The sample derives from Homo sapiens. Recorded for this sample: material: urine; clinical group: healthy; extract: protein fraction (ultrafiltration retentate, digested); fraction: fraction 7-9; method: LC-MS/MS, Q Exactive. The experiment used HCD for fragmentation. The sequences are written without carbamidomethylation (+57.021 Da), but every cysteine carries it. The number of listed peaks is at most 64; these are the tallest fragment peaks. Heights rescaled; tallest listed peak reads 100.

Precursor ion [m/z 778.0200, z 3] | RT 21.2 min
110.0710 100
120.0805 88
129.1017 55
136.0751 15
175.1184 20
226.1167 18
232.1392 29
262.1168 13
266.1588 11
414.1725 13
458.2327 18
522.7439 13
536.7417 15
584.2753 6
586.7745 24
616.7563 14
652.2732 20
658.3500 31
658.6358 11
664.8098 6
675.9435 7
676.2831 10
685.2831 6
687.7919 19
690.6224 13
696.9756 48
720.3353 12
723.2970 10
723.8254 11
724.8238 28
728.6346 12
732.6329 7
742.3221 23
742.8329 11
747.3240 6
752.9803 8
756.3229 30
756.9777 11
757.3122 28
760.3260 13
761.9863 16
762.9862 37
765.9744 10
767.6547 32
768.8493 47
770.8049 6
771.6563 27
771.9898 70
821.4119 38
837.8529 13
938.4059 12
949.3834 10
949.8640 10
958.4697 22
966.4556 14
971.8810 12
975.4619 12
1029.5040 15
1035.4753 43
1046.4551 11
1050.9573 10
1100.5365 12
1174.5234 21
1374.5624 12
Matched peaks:
175.12,y1
232.14,y2
458.23,y4
658.35,y6
821.41,y7
958.47,y8
1029.50,y9
1100.54,y10
658.64,y17³⁺
696.98,y18³⁺
536.74,b9²⁺
616.76,b10²⁺
652.27,b11²⁺
687.79,b12²⁺
756.32,b13²⁺
837.85,b14²⁺
1050.96,b18²⁺
226.12,b2-H2O
747.32,b13-H2O²⁺
110.07,immonium H
120.08,immonium F
136.08,immonium Y
Proposed peptides: {"KDDRDASFHCAAHYSLPEGR": "probable, 90%"}
Molecular formula: C98H146N32O33S
Monoisotopic mass: 2331.0451 Da
Cleavages seen: 11 of 19
Organism: Homo sapiens
Neutral mass: 2331.038 Da
Order taken from the database: K1-D2, R4-H9, S15-L16, P17-E18